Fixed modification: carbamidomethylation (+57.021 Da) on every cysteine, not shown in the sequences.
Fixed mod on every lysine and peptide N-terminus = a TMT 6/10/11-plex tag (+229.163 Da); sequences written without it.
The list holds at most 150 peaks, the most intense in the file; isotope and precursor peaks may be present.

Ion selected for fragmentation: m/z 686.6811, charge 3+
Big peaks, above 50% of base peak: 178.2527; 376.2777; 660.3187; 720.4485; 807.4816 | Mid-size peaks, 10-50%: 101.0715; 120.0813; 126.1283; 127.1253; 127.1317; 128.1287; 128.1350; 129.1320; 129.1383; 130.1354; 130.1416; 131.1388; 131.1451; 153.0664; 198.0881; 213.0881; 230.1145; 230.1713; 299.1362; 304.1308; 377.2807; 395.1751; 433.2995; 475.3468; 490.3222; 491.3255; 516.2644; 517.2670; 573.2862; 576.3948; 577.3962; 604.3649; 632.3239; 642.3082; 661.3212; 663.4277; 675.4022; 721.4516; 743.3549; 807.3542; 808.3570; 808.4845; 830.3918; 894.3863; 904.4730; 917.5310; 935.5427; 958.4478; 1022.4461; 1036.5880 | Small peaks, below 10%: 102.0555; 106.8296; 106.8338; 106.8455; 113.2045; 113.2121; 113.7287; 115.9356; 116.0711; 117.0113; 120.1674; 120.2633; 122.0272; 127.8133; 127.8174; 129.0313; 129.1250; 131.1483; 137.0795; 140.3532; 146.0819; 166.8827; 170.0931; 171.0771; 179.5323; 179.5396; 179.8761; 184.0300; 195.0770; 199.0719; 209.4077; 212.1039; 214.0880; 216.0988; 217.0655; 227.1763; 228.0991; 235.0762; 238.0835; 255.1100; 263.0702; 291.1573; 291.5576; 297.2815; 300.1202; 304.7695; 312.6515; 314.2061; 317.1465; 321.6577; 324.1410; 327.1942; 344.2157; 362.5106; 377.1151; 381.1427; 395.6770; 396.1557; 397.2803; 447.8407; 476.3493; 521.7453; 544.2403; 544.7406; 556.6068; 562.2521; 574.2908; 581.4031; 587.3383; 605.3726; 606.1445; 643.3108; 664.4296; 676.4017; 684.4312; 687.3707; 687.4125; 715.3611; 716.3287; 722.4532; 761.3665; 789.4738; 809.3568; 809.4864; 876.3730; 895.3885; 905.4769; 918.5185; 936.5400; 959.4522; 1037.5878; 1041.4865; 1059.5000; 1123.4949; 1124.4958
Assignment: NGDGSM(ox)SQTQSGSTVK
Confidence in the match: secure, 99%
Could also be: none
Modifications: oxidation on M6 | Molecular formula: C76[13C]8H142N22[15N]2O33S | Precursor error: +5.5 ppm | Cleavages seen: 14 of 15 | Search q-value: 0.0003 | Protein match: Protease 1 (P15636) | Taxon: Achromobacter lyticus | Precursor neutral mass: 2057.021 Da | Order taken from the database: G2-D3
What each peak is: 101.07 imm Q | 126.13 reporter ion | 127.13 reporter ion | 127.13 reporter ion | 128.13 reporter ion | 128.14 reporter ion | 129.13 reporter ion | 129.13 reporter ion | 129.14 reporter ion | 130.14 reporter ion | 130.14 reporter ion | 131.14 reporter ion | 131.15 reporter ion | 131.15 reporter ion | 198.09 internal-SQ-H2O | 212.10 internal-QT-H2O | 216.10 internal-SQ | 217.07 internal-SM(ox)-H2O | 230.11 internal-QT | 230.17 intact tag | 235.08 internal-SM(ox) | 299.14 internal-SQT-H2O | 317.15 internal-SQT | 344.22 b1 | 376.28 y1 | 377.28 y1 13C | 475.35 y2 | 476.35 y2 13C | 516.26 b3 | 517.27 b3 13C | 573.29 b4 | 574.29 b4 13C | 576.39 y3 | 577.40 y3 13C | 632.32 a5 | 642.31 b5-H2O | 643.31 b5-H2O 13C | 660.32 b5 | 661.32 b5 13C | 663.43 y4 | 664.43 y4 13C | 720.45 y5 | 721.45 y5 13C | 722.45 y5 13C2 | 743.35 b6-CH4SO | 789.47 y6-H2O | 807.35 b6 | 807.48 y6 | 808.36 b6 13C | 808.48 y6 13C | 809.36 b6 13C2 | 809.49 y6 13C2 | 830.39 b7-CH4SO | 876.37 b7-H2O | 894.39 b7 | 895.39 b7 13C | 917.53 y7-H2O | 918.52 y7-NH3 | 935.54 y7 | 936.54 y7 13C | 958.45 b8-CH4SO | 959.45 b8-CH4SO 13C | 1022.45 b8 | 1036.59 y8 | 1037.59 y8 13C | 1059.50 b9-CH4SO | 1123.49 b9 | 1124.50 b9 13C

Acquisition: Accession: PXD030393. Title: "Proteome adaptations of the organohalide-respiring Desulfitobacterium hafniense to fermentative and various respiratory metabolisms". The sample analysed here came from Desulfitobacterium hafniense DCB-2. Sample conditions: strain: DCB-2; material: cells; extract: OFF-Gel peptide fraction; fraction: 05. The peptides result from digestion with trypsin. Fragment spectra were generated by HCD and measured on Orbitrap Fusion Lumos.